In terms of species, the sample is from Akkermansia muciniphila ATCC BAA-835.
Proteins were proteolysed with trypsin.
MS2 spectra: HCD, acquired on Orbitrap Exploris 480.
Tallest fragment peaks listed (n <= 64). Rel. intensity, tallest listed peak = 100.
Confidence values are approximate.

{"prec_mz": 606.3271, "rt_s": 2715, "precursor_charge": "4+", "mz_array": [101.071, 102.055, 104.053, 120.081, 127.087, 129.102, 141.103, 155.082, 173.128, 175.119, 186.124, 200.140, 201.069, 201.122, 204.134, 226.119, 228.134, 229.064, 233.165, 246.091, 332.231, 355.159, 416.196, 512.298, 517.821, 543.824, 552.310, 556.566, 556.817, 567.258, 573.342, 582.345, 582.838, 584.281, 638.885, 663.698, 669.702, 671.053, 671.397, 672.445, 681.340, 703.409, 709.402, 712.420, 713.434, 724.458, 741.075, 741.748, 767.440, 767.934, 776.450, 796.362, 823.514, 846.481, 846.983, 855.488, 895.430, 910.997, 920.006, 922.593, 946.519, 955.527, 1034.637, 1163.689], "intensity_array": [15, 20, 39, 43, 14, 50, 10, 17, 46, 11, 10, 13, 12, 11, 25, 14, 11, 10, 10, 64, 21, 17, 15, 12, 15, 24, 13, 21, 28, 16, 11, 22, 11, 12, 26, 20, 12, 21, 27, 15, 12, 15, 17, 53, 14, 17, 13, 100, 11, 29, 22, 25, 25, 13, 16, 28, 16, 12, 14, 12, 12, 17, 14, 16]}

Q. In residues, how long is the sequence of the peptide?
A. Residues: 22.

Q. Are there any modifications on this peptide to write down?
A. No, none.

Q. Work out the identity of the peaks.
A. 204.134 is y2; 332.231 is y3; 672.445 is y6; 1034.637 is y9; 517.821 is y9^2; 1163.689 is y10; 582.345 is y10^2; 638.885 is y11^2; 712.420 is y12^2; 776.450 is y13^2; 855.488 is y15^2; 920.006 is y16^2; 955.527 is y17^2; 669.702 is y18^3; 246.091 is b2; 416.196 is b4; 584.281 is b6; 129.102 is y1-H2O; 186.124 is y2-H2O; 573.342 is y10-H2O^2; 703.409 is y12-H2O^2; 767.440 is y13-H2O^2; 767.934 is y13-NH3^2; 846.481 is y15-H2O^2; 910.997 is y16-H2O^2; 946.519 is y17-H2O^2; 229.064 is b2-NH3; 567.258 is b6-NH3; 127.087 is GP-CO internal; 155.082 is GP internal; 200.140 is NI-CO internal; 226.119 is GPA internal; 228.134 is NI internal; 355.159 is GPAE internal; 101.071 is imm(Q); 102.055 is imm(E); 104.053 is imm(M); 120.081 is imm(F); 846.983 is y15-H2O^2 iso1

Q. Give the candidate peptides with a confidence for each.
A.
1) MNIGPAEGTQFIESFKNLIKGK | firm
Another precursor seems to contribute: LRNIGGLVVVDFIDMR (3+, m/z 606.35): 175.119 is y1; 681.340 is y5; 796.362 is y6; 823.514 is b8; 895.430 is y7